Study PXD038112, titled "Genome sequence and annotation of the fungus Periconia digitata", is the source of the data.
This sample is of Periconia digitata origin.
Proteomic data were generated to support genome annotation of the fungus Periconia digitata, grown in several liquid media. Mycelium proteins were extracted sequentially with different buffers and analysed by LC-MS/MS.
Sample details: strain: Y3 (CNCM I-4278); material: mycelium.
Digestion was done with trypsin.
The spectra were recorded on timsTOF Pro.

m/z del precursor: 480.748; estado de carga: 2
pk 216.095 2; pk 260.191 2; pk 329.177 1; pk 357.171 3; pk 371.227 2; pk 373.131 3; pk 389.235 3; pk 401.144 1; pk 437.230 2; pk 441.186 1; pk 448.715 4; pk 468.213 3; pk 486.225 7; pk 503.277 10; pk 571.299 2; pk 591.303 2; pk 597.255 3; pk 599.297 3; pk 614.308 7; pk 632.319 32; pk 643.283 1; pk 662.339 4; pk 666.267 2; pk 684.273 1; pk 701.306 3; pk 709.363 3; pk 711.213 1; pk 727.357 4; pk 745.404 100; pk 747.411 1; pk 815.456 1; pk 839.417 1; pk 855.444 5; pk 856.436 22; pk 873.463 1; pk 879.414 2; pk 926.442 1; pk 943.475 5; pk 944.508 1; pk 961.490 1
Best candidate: SQLENELK - almost certain, 99%
Modified residues: none; Intensity explained: 78%; Bond coverage: 6 of 7; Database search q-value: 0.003; Protein: AMP-activated protein kinase glycogen-binding domain-containing protein (PDIGIT_LOCUS15635, A0A9W4USU9); Protein positions: 475-482; Taxon: Periconia digitata; Order not fixed by the main ion series: L7-K8
Explained peaks: {"y6": 745.404, "y5": 632.319, "y7-NH3": 856.436, "y4": 503.277, "y5-H2O": 614.308, "y7-H2O": 855.444, "b6": 701.306, "y3": 389.235, "internal ENE": 373.131, "internal LEN": 357.171, "b2": 216.095, "y2": 260.191, "y3-H2O": 371.227, "y7(2+)": 437.230, "b6-NH3": 684.273, "b3": 329.177, "y7": 873.463, "b4-NH3": 441.186}